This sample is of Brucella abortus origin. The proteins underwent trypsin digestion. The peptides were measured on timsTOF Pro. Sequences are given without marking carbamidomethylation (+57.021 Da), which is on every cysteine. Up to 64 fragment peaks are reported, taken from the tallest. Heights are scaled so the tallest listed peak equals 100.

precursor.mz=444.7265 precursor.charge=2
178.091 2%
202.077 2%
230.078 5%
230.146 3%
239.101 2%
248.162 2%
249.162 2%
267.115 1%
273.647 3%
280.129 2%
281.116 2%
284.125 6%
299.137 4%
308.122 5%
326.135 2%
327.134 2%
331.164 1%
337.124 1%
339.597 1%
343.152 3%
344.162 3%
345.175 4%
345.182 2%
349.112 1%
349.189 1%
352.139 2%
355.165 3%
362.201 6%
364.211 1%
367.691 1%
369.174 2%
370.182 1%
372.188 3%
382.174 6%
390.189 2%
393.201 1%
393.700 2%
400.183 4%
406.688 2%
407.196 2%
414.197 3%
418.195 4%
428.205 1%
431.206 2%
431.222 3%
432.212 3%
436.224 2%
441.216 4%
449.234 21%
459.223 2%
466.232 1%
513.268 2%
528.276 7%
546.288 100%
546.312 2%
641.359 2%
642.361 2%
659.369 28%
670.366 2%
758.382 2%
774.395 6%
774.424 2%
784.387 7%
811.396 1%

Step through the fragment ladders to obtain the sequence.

A precursor at m/z 444.7265 with charge 2+ means a neutral mass of 887.438 Da.

y ions read from the C-terminal end; the starting point is water plus a proton (19.018):
y2 248.162: +229.144 = perhaps K + T (order unknown)
y3 362.201: +114.039 = N
y4 449.234: +87.033 = S
y5 546.288: +97.054 = P
y6 659.369: +113.081 = L/I
y7 774.395: +115.026 = D
Interval from the last y ion to the full peptide (MH+): 114.05 = N

So far the sequence reads NDLPSN<gap 229.144>, with masses in place of the unread parts. Read L as L or I.

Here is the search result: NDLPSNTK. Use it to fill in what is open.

The gap of 229.144 is TK, calculated 229.143.
The peptide's calculated mass is 887.435 Da.

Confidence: 99%
Annotated peaks: b_2 = 230.08, y_2-H2O = 230.15, y_2 = 248.16, y_5++ = 273.65, internal PSN = 299.14, b_3-NH3 = 326.14, y_3-NH3 = 345.18, y_3 = 362.20, internal PSNT = 400.18, y_4-H2O = 431.22, y_4-NH3 = 432.21, y_4 = 449.23, y_5-H2O = 528.28, y_5 = 546.29, y_6-H2O = 641.36, y_6 = 659.37, y_7 = 774.40